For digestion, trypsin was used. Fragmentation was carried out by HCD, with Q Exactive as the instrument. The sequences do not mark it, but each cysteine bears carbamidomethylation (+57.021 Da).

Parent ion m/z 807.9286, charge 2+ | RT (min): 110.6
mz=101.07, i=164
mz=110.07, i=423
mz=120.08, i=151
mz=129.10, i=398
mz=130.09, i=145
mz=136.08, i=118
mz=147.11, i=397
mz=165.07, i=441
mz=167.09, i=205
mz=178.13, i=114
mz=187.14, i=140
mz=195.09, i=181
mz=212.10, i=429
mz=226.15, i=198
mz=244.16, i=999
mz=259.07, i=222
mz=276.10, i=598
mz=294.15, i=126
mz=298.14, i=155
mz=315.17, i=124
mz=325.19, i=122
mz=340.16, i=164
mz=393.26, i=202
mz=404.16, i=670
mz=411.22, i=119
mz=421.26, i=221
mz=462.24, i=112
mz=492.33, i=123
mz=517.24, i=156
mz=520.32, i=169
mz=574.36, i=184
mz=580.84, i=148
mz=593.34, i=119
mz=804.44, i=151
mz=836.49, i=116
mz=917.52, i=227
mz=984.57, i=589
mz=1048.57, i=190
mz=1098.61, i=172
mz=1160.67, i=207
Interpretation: M[Oxidation]QQLNPAEISNLIK
How sure: fairly confident, 90%
Mods: oxidation on M1
Chemical formula: C69H119N19O23S
Calculated monoisotopic mass: 1613.8447 Da
Precursor mass error: -1.3 ppm
Cleavages seen: 6 of 13
Marked peaks:
  101.07 immonium Q
  129.10 y1-H2O
  130.09 y1-NH3
  147.11 y1
  212.10 b2-CH4SO
  259.07 b2-NH3
  276.10 b2
  298.14 internal-PAE
  315.17 internal-ISN
  325.19 internal-LNP
  340.16 b3-CH4SO
  404.16 b3
  411.22 internal-PAEI
  517.24 b4
  574.36 y5
  984.57 y9
  1098.61 y10